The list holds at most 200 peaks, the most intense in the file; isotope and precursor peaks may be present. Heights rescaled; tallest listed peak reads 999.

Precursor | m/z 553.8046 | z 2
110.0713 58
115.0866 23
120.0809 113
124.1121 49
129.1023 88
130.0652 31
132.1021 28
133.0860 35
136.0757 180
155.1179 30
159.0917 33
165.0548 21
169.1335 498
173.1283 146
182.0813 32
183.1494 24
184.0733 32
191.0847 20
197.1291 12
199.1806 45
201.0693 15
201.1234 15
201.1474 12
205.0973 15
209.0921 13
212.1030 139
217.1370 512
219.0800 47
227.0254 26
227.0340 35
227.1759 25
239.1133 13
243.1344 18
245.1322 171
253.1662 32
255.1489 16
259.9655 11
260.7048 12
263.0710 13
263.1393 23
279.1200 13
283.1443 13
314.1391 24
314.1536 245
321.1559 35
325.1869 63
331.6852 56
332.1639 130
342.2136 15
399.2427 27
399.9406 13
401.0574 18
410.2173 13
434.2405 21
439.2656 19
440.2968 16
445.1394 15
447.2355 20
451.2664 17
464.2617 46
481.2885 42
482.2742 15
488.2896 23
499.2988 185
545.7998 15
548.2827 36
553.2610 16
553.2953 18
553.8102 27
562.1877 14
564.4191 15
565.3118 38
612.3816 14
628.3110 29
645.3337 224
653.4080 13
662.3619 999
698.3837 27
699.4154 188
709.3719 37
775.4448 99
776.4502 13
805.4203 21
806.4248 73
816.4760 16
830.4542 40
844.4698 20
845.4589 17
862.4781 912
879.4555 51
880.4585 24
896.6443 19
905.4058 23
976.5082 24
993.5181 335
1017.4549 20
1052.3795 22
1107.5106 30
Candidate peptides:
- IMSIPNLRY (firm, 99%)
Theoretical neutral mass: 1105.5954 Da | Precursor error: -0.7 ppm | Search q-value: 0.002 | Organism: Homo sapiens | Measured neutral mass: 1105.595 Da | Order not fixed by the main ion series: L7-R8
Ions assigned: 136.0757 imm(Y), 173.1283 int SI-CO, 182.0813 y1, 191.0847 int MS-CO, 201.0693 int MS-H2O, 201.1234 int SI, 212.1030 int PN, 217.1370 a2, 219.0800 int MS, 245.1322 b2, 314.1536 b3-H2O, 321.1559 y2-NH3, 325.1869 int IPN, 331.6852 y5(2+), 332.1639 b3, 434.2405 y3-NH3, 451.2664 y3, 481.2885 int PNLR, 548.2827 y4-NH3, 565.3118 y4, 645.3337 y5-NH3, 662.3619 y5, 775.4448 y6, 776.4502 y6 isotope, 844.4698 y7-H2O, 845.4589 y7-NH3, 862.4781 y7, 993.5181 y8

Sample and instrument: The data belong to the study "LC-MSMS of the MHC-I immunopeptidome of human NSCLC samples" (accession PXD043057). Species sampled: Homo sapiens. The sample: material: lung tumor tissue; clinical group: non-small cell lung carcinoma; extract: MHC class I immunoprecipitation (W6/32), eluted peptides. Peptides analyzed as is, no protease digest. The data come from orbitrap.